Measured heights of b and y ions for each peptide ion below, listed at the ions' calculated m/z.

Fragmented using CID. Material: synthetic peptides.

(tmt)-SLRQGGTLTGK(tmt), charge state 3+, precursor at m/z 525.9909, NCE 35
188.642;3 [y1++]
267.676;3 [y3++]
293.697;24 [b3++]
317.202;6 [b1+]
324.218;9 [y4++]
357.727;9 [b4++]
374.742;3 [y5++]
376.276;79 [y1+]
386.237;12 [b5++]
403.253;3 [y6++]
414.748;12 [b6++]
430.286;12 [b2+]
431.763;9 [y7++]
433.297;91 [y2+]
465.272;30 [b7++]
495.793;24 [y8++]
534.345;100 [y3+]
572.338;27 [b9++]
573.843;18 [y9++]
586.387;15 [b3+]
600.849;9 [b10++]
630.385;18 [y10++]
647.429;45 [y4+]
714.446;6 [b4+]
748.477;9 [y5+]
805.498;3 [y6+]
828.489;3 [b6+]
862.520;9 [y7+]
929.537;3 [b7+]
990.578;6 [y8+]
1042.621;3 [b8+]

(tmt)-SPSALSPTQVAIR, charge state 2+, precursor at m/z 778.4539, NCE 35
288.203;1 [y2+]
317.202;33 [b1+]
359.240;2 [y3+]
414.255;1 [b2+]
458.309;2 [y4+]
501.287;6 [b3+]
571.830;2 [y11++]
572.324;20 [b4+]
586.367;2 [y5+]
620.356;3 [y12++]
685.408;37 [b5+]
687.415;3 [y6+]
772.440;5 [b6+]
784.468;18 [y7+]
871.500;38 [y8+]
970.541;3 [b8+]
984.584;19 [y9+]
1055.621;9 [y10+]
1098.599;8 [b9+]
1142.653;7 [y11+]
1197.668;7 [b10+]
1239.706;100 [y12+]
1268.705;8 [b11+]
1381.789;9 [b12+]

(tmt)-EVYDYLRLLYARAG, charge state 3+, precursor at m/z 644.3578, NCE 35
359.213;3 [b1+]
374.215;2 [y4+]
458.281;2 [b2+]
460.277;1 [y8++]
516.819;1 [y9++]
537.278;5 [y5+]
584.814;9 [b7++]
598.351;100 [y10++]
621.345;3 [b3+]
650.362;3 [y6+]
697.898;7 [b9++]
736.371;45 [b4+]
737.396;19 [y12++]
763.446;8 [y7+]
779.429;7 [b10++]
786.930;7 [y13++]
814.948;6 [b11++]
899.435;5 [b5+]

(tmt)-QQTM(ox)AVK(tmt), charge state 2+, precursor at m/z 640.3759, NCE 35
358.229;57 [b1+]
376.276;100 [y1+]
397.736;8 [y5++]
461.765;3 [y6++]
475.344;31 [y2+]
486.287;51 [b2+]
546.381;48 [y3+]
587.335;46 [b3+]
693.417;23 [y4+]
734.370;20 [b4+]
794.464;31 [y5+]
805.408;23 [b5+]
904.476;85 [b6+]
922.523;34 [y6+]

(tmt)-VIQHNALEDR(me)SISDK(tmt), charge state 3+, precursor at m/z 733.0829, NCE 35
329.239;14 [b1+]
354.224;3 [b4++]
376.276;43 [y1+]
411.245;10 [b5++]
442.323;11 [b2+]
446.764;16 [b6++]
474.787;37 [y6++]
491.303;4 [y2+]
503.306;3 [b7++]
532.301;32 [y7++]
567.827;5 [b8++]
570.381;13 [b3+]
578.335;10 [y3+]
596.822;1 [y8++]
625.341;5 [b9++]
653.364;3 [y9++]
688.883;6 [y10++]
691.419;9 [y4+]
707.440;9 [b4+]
710.399;14 [b10++]
745.904;10 [y11++]
753.915;3 [b11++]
778.451;15 [y5+]
810.457;2 [b12++]
814.434;21 [y12++]
821.483;5 [b5+]
853.973;5 [b13++]
878.463;13 [y13++]
892.520;5 [b6+]
911.486;100 [b14++]
935.005;47 [y14++]
948.568;4 [y6+]
1005.604;6 [b7+]
1134.647;14 [b8+]
1249.674;20 [b9+]

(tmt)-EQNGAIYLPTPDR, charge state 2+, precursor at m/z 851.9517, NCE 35
359.213;18 [b1+]
387.199;7 [y3+]
487.271;14 [b2+]
488.246;4 [y4+]
523.287;2 [y9++]
551.798;1 [y10++]
585.299;65 [y5+]
601.314;19 [b3+]
658.336;16 [b4+]
672.849;2 [y12++]
698.383;30 [y6+]
729.373;59 [b5+]
842.457;65 [b6+]
861.446;25 [y7+]
974.531;21 [y8+]
1005.520;89 [b7+]
1045.568;10 [y9+]
1102.589;26 [y10+]
1118.604;100 [b8+]
1215.657;2 [b9+]
1216.632;20 [y11+]
1316.705;15 [b10+]
1344.691;17 [y12+]
1413.758;1 [b11+]
1528.785;28 [b12+]

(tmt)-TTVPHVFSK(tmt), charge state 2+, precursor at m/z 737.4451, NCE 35
331.218;6 [b1+]
376.276;13 [y1+]
423.755;2 [y5++]
432.266;22 [b2+]
432.761;4 [b6++]
463.308;10 [y2+]
472.282;5 [y6++]
531.334;49 [b3+]
572.340;18 [y8++]
610.376;26 [y3+]
628.387;1 [b4+]
709.445;21 [y4+]
765.446;9 [b5+]
846.503;5 [y5+]
864.514;9 [b6+]
943.556;100 [y6+]
1011.582;5 [b7+]
1042.625;5 [y7+]
1098.615;4 [b8+]
1143.672;5 [y8+]

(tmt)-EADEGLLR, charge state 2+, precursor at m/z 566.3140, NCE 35
175.119;6 [y1+]
288.203;1 [y2+]
359.213;8 [b1+]
430.250;4 [b2+]
458.309;32 [y4+]
545.277;100 [b3+]
587.351;89 [y5+]
674.319;20 [b4+]
702.378;3 [y6+]
731.341;12 [b5+]
773.415;10 [y7+]
844.425;25 [b6+]
957.509;14 [b7+]

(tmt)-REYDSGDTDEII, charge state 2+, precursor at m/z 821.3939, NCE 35
386.271;1 [b1+]
469.232;1 [b6++]
515.314;1 [b2+]
526.746;50 [b7++]
577.270;2 [b8++]
634.783;64 [b9++]
678.377;2 [b3+]
699.305;100 [b10++]
755.847;70 [b11++]
793.404;23 [b4+]
849.384;2 [y8+]
880.436;1 [b5+]
937.458;1 [b6+]
1052.485;10 [b7+]
1268.559;3 [b9+]
1397.602;6 [b10+]

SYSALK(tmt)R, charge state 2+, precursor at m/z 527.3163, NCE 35
175.119;41 [y1+]
251.103;31 [b2+]
338.135;22 [b3+]
358.753;30 [y4++]
402.269;62 [y5++]
409.172;8 [b4+]
440.260;5 [b6++]
483.800;41 [y6++]
522.256;5 [b5+]
532.377;8 [y2+]
645.461;23 [y3+]
716.498;11 [y4+]
803.530;34 [y5+]
879.514;100 [b6+]

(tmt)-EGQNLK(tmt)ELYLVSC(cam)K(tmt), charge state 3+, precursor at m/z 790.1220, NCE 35
359.213;10 [b1+]
376.276;17 [y1+]
416.234;2 [b2+]
536.306;24 [y2+]
544.293;7 [b3+]
564.843;17 [b6++]
620.844;1 [y8++]
623.338;84 [y3+]
629.364;82 [b7++]
658.336;7 [b4+]
685.906;100 [b8++]
722.407;63 [y4+]
767.438;91 [b9++]
771.420;16 [b5+]
799.473;7 [y9++]
823.980;99 [b10++]
835.491;47 [y5+]
856.015;3 [y10++]
873.514;100 [b11++]
913.036;7 [y11++]
917.030;18 [b12++]
977.066;3 [y12++]
997.045;4 [b13++]
998.554;38 [y6+]
1005.577;28 [y13++]
1111.638;18 [y7+]
1128.678;1 [b6+]
1240.681;11 [y8+]
1257.720;3 [b7+]
1370.804;3 [b8+]
1533.868;2 [b9+]
1646.952;1 [b10+]
1746.020;3 [b11+]